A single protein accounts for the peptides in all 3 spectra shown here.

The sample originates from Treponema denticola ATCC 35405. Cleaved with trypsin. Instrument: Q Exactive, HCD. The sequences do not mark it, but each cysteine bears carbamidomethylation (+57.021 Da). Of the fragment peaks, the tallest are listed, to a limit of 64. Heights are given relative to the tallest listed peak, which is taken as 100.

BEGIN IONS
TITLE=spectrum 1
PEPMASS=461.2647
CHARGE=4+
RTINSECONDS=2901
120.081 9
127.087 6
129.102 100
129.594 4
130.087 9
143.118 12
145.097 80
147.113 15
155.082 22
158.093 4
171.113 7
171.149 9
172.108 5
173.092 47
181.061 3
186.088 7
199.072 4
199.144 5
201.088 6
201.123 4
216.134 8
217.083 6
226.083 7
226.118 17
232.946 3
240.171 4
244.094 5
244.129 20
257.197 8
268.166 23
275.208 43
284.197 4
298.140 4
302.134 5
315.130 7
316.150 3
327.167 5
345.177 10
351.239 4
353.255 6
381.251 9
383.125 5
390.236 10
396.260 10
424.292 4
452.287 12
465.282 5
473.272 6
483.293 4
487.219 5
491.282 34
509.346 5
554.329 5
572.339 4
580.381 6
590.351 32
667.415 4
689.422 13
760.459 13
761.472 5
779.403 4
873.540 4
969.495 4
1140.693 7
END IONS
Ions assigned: 147.113 -> y1 +K, 275.208 -> y2 +K, 390.236 -> y3 +D, 491.282 -> y4 +T, 590.351 -> y5 +V, 689.422 -> y6 +V, 760.459 -> y7 +A, 873.540 -> y8 +L, 1140.693 -> y11 +PGL, 173.092 -> b2 +TA, 302.134 -> b3 +E, 487.219 -> b5 +NA, 969.495 -> b10, 129.102 -> y1-18, 130.087 -> y1-17, 257.197 -> y2-18, 129.594 -> y2-17^2, 473.272 -> y4-18, 572.339 -> y5-18, 155.082 -> b2-18, 145.097 -> a2, 143.118 -> internal GL-28, 158.093 -> internal NA-28, 171.113 -> internal GL, 171.149 -> internal VV-28, 186.088 -> internal NA, 199.072 -> internal TD-18, 199.144 -> internal VV, 201.088 -> internal AE, 201.123 -> internal VT, 216.134 -> internal SK, 217.083 -> internal TD, 226.083 -> internal EN-18, 244.094 -> internal EN, 244.129 -> internal DK, 268.166 -> internal PGL, 284.197 -> internal GLL, 298.140 -> internal VTD-18, 315.130 -> internal AEN, 316.150 -> internal VTD, 327.167 -> internal TDK-18, 345.177 -> internal TDK, 381.251 -> internal PGLL, 396.260 -> internal KPGL, 452.287 -> internal PGLLA
Candidates: {"TAENASKPGLLAVVTDKK": "99%"}

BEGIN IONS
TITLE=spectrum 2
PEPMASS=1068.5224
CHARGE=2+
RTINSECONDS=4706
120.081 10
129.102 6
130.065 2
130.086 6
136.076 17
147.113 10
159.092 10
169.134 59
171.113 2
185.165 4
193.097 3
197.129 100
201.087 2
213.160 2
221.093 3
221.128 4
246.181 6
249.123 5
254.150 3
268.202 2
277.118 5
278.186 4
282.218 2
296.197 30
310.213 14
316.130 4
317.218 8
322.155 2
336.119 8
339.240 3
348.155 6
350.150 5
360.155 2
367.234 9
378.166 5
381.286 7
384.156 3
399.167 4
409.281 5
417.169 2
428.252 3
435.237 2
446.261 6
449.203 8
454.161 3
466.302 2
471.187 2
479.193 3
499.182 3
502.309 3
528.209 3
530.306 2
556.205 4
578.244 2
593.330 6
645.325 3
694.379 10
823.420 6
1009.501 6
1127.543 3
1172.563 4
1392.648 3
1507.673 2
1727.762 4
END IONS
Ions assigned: 147.113 -> y1 +K, 246.181 -> y2 +V, 317.218 -> y3 +A, 446.261 -> y4 +E, 593.330 -> y5 +F, 694.379 -> y6 +T, 823.420 -> y7 +E, 1009.501 -> y8 +W, 1172.563 -> y9 +Y, 1392.648 -> y11 +GY, 1507.673 -> y12 +D, 1727.762 -> y14 +GY, 197.129 -> b2 +VP, 296.197 -> b3 +V, 409.281 -> b4 +I, 466.302 -> b5 +G, 1127.543 -> b10, 129.102 -> y1-18, 130.086 -> y1-17, 428.252 -> y4-18, 278.186 -> b3-18, 169.134 -> a2, 268.202 -> a3, 381.286 -> a4, 171.113 -> internal IG, 185.165 -> internal VI-28, 193.097 -> internal GY-28, 201.087 -> internal EA, 213.160 -> internal VI, 221.093 -> internal GY, 221.128 -> internal TF-28, 249.123 -> internal TF, 277.118 -> internal FE, 310.213 -> internal PVI, 316.130 -> internal WE, 322.155 -> internal YW-28, 336.119 -> internal GYD, 348.155 -> internal FEA, 350.150 -> internal YW, 360.155 -> internal ETF-18, 367.234 -> internal PVIG, 378.166 -> internal ETF, 384.156 -> internal GYY, 449.203 -> internal IGYD, 479.193 -> internal YWE, 499.182 -> internal YDGY, 645.325 -> internal PVIGYD, 120.081 -> immonium F, 136.076 -> immonium Y, 159.092 -> immonium W
Candidates: {"VPVIGYDGYYWETFEAVK": "99%"}

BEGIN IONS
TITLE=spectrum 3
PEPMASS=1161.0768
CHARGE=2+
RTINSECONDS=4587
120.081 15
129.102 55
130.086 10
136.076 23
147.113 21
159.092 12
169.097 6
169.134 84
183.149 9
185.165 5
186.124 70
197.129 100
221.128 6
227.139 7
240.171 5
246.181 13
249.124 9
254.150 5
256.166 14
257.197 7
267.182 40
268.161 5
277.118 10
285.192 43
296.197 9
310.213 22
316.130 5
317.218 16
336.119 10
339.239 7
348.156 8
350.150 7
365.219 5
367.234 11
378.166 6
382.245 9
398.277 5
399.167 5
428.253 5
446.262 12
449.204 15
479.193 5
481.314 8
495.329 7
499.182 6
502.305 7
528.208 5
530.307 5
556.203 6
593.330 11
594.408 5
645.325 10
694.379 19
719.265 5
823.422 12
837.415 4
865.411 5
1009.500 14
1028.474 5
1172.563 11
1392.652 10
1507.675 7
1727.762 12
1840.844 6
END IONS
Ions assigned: 147.113 -> y1 +K, 246.181 -> y2 +V, 317.218 -> y3 +A, 446.262 -> y4 +E, 593.330 -> y5 +F, 694.379 -> y6 +T, 823.422 -> y7 +E, 1009.500 -> y8 +W, 1172.563 -> y9 +Y, 1392.652 -> y11 +GY, 1507.675 -> y12 +D, 1727.762 -> y14 +GY, 1840.844 -> y15 +I, 186.124 -> b2 +GK, 285.192 -> b3 +V, 382.245 -> b4 +P, 481.314 -> b5 +V, 129.102 -> y1-18, 130.086 -> y1-17, 428.253 -> y4-18, 169.097 -> b2-17, 267.182 -> b3-18, 365.219 -> b4-17, 257.197 -> a3, 169.134 -> internal VP-28, 197.129 -> internal VP, 221.128 -> internal TF-28, 249.124 -> internal TF, 277.118 -> internal FE, 296.197 -> internal VPV, 310.213 -> internal PVI, 316.130 -> internal WE, 336.119 -> internal GYD, 348.156 -> internal FEA, 350.150 -> internal YW, 367.234 -> internal PVIG, 378.166 -> internal ETF, 449.204 -> internal IGYD, 479.193 -> internal YWE, 499.182 -> internal YDGY, 645.325 -> internal PVIGYD, 120.081 -> immonium F, 136.076 -> immonium Y, 159.092 -> immonium W
Candidates: {"GKVPVIGYDGYYWETFEAVK": "99%"}

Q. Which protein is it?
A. Hemin-binding protein B (hbpB, Q73L11).

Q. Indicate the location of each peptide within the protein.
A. GKVPVIGYDGYYWETFEAVK (125-144), VPVIGYDGYYWETFEAVK (127-144), TAENASKPGLLAVVTDKK (318-335).

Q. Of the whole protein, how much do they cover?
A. A total of 38 of 403 residues (9%).